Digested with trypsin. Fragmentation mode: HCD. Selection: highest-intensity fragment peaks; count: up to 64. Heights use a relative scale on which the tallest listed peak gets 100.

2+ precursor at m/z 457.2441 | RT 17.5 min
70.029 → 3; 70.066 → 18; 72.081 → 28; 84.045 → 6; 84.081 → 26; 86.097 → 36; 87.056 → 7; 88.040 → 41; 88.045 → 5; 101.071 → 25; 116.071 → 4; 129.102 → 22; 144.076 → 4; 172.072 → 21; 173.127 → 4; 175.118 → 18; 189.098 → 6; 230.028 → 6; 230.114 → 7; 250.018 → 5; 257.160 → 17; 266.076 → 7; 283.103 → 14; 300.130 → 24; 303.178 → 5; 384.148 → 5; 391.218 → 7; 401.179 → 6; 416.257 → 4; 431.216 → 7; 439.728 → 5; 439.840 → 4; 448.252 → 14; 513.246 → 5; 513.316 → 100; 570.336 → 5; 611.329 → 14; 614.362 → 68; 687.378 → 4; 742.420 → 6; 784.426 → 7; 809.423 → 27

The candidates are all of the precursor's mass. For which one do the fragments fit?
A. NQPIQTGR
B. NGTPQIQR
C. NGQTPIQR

Option C, NGQTPIQR. b and y ions that find a matching peak: 1 for A, 5 for B and 10 for C.

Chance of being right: 0.99
Interpreted peaks:
* 175.118 = y1
* 303.178 = y2
* 416.257 = y3
* 513.316 = y4
* 257.160 = y4++
* 614.362 = y5
* 742.420 = y6
* 172.072 = b2
* 300.130 = b3
* 401.179 = b4
* 391.218 = y7-H2O++
* 283.103 = b3-NH3
* 384.148 = b4-NH3
* 87.056 = a1
* 144.076 = a2
* 230.114 = internal-QT
* 70.066 = Imm-P
* 84.045 = Imm-Q-NH3
* 86.097 = Imm-L/I
* 101.071 = Imm-Q